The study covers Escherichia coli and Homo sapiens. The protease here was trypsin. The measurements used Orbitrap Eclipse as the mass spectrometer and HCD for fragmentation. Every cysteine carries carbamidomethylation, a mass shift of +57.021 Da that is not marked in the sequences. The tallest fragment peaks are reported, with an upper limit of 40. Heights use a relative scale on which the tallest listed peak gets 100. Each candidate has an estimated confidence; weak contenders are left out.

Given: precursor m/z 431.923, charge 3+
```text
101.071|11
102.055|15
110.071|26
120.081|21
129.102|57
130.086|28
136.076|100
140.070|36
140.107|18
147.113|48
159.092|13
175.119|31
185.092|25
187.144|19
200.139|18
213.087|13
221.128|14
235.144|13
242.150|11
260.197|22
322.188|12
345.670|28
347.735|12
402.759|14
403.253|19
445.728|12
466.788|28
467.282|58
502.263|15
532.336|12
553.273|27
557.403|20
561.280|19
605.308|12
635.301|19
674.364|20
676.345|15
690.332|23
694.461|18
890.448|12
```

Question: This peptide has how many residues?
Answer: Length: 10 residues.

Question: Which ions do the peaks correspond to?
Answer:
147.11  y_1
260.20  y_2
187.14  y_3++
557.40  y_4
694.46  y_5
347.74  y_5++
532.34  y_8++
129.10  y_1-H2O
130.09  y_1-NH3
403.25  y_6-NH3++
467.28  y_7-NH3++
213.09  b_2-H2O
102.06  a_1
101.07  Imm-Q
110.07  Imm-H

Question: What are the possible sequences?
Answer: ETLQQHK[Propionyl]LLK
How sure: 0.90

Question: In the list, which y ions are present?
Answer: y1, y2, y3, y4, y5 and y8.

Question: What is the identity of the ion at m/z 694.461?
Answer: m/z 694.461, ion y_5, the last 5 residues (HKLLK), charge 1+.

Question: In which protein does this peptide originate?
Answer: Putative endoplasmin-like protein (HSP90B2P, Q58FF3, Homo sapiens), residues 106 to 115 (other genes whose proteins hold it: 1).